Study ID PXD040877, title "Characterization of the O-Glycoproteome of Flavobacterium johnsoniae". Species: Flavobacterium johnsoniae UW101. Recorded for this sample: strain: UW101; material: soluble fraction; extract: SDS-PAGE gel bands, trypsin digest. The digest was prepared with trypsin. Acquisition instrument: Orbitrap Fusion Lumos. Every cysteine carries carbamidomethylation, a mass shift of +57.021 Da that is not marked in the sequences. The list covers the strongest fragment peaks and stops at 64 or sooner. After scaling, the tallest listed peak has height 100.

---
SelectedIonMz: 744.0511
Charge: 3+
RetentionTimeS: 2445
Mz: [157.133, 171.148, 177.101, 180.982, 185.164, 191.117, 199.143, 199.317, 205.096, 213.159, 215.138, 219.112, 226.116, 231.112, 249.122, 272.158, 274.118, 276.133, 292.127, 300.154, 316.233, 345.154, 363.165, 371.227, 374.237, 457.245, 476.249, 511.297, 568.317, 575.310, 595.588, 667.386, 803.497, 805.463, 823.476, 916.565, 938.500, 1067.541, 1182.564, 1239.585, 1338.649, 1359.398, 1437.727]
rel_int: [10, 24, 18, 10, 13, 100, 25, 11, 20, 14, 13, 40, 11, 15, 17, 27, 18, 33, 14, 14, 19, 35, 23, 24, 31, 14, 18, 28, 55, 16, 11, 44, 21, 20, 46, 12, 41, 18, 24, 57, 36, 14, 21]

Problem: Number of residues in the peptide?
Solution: 23 residues in total.

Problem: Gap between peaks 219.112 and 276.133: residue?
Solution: Subtraction gives 57.021, which matches the residue mass of glycine (G) (57.021).

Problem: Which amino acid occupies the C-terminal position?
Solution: Lysine, K.

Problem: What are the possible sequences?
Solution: AFGFSAIVVVGDEN(+0.98)GVVGHGLGK (95%)

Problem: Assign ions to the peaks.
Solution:
| m/z | ion |
|---|---|
| 374.237 | y4 |
| 511.297 | y5 |
| 568.317 | y6 |
| 667.386 | y7 |
| 823.476 | y9 |
| 938.500 | y10 |
| 1067.541 | y11 |
| 1182.564 | y12 |
| 1239.585 | y13 |
| 1338.649 | y14 |
| 1437.727 | y15 |
| 219.112 | b2 |
| 276.133 | b3 |
| 191.117 | a2 |
| 171.148 | VV-CO internal |
| 177.101 | FG-CO internal |
| 185.164 | IV-CO internal |
| 199.143 | VV internal |
| 205.096 | FG internal |
| 213.159 | IV internal |
| 272.158 | SAI internal |
| 274.118 | GFS-H2O internal |
| 292.127 | GFS internal |
| 363.165 | GFSA internal |
| 371.227 | SAIV internal |